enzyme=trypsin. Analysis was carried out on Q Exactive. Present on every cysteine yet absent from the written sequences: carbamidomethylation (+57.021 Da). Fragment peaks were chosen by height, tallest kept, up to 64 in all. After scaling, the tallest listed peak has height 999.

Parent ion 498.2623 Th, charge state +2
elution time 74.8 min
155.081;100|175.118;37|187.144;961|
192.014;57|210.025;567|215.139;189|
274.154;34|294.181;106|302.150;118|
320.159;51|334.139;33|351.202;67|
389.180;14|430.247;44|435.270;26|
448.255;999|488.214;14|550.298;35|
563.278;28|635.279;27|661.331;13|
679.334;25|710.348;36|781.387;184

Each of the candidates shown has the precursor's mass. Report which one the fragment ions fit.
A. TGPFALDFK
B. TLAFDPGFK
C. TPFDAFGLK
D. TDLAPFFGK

Candidate B, TLAFDPGFK.

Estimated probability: 0.99
Peak labels: 155.08 [internal-PG] | 187.14 [a2] | 215.14 [b2] | 294.18 [y2] | 302.15 [internal-PGF] | 334.14 [internal-AFD] | 351.20 [y3] | 430.25 [y4-H2O] | 448.26 [y4] | 563.28 [y5] | 710.35 [y6] | 781.39 [y7]